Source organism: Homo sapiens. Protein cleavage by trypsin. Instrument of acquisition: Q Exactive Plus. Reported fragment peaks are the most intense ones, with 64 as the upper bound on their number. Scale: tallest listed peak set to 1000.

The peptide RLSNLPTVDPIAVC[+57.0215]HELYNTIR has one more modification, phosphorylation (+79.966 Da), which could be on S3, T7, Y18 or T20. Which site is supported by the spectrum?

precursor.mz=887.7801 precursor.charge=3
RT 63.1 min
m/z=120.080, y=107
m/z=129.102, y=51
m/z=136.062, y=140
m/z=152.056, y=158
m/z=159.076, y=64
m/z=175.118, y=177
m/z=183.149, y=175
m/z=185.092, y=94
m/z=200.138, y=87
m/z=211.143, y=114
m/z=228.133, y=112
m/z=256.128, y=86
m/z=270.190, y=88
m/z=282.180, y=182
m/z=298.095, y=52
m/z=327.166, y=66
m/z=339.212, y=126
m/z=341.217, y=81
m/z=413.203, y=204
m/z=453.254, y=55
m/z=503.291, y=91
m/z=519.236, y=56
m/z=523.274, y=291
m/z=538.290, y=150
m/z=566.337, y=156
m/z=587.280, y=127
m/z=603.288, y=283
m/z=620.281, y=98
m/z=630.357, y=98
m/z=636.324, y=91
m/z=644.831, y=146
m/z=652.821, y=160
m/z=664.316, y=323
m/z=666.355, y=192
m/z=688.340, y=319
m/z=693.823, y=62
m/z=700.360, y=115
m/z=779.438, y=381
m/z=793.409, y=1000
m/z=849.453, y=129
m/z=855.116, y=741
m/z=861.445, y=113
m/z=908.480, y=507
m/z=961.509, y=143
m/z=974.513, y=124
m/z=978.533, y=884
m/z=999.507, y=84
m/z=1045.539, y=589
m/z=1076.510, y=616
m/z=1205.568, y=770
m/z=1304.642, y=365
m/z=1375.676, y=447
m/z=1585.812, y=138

Localized to S3: RLS[+79.9663]NLPTVDPIAVC[+57.0215]HELYNTIR. Ion(s) b5 at 664.316 and y17++ at 999.507: match for S3, no match for T7. Supporting ion data: y13++ at 793.409, b9 at 1076.510 and y9 at 1205.568. Fit: S3, not Y18. A modification at S3 accounts for y13++ at 793.409, b9 at 1076.510 and y9 at 1205.568, whereas one at T20 does not.

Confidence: 0.99
What each peak is: 175.118 -> y1 | 183.149 -> internal-LP-CO | 200.138 -> internal-NL-CO | 211.143 -> internal-LP | 228.133 -> internal-NL | 270.190 -> b2 | 282.180 -> internal-PIA | 298.095 -> internal-C[+57.0215]H | 339.212 -> b3-H3PO4 | 413.203 -> internal-PTVD | 453.254 -> b4-H3PO4 | 503.291 -> y4 | 523.274 -> y8++ | 566.337 -> b5-H3PO4 | 587.280 -> b10++ | 603.288 -> y9++ | 630.357 -> b12-H3PO4++ | 636.324 -> a5 | 652.821 -> y10++ | 664.316 -> b5 | 666.355 -> y5 | 688.340 -> y11++ | 779.438 -> y6 | 793.409 -> y13++ | 855.116 -> precursor-H3PO4+++ | 908.480 -> y7 | 978.533 -> b9-H3PO4 | 999.507 -> y17++ | 1045.539 -> y8 | 1076.510 -> b9 | 1205.568 -> y9 | 1304.642 -> y10 | 1375.676 -> y11 | 1585.812 -> y13